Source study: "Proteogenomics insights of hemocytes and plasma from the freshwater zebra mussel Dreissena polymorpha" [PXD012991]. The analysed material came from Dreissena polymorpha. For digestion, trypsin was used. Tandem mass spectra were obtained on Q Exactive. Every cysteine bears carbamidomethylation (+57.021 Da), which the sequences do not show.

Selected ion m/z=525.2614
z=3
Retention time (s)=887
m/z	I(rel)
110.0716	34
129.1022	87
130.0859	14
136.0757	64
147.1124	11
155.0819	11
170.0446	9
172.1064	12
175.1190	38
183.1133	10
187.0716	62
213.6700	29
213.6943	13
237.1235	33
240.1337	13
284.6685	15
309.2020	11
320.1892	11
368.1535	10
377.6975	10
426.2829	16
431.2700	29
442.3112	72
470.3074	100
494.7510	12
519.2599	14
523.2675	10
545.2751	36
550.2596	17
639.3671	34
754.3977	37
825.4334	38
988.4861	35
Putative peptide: QAGEVTYADAHKQR (0.99)
Modified residues: none | Molecular formula: C66H104N22O23 | Calculated mass: 1572.7645 Da | Mass error: -1.3 ppm | Backbone bonds with an ion: 8 of 13 | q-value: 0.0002 | Observed mass: 1572.762 Da | Order taken from the database: Q1-V5, K12-Q13
Explained peaks:
- immonium H, 110.0716
- immonium Y, 136.0757
- a2, 172.1064
- y1, 175.1190
- GE internal, 187.0716
- y4++, 284.6685
- y5++, 320.1892
- b4-H2O, 368.1535
- y6++, 377.6975
- y3, 431.2700
- y8++, 494.7510
- p-H2O+++, 519.2599
- y9++, 545.2751
- y5, 639.3671
- y6, 754.3977
- y7, 825.4334
- y8, 988.4861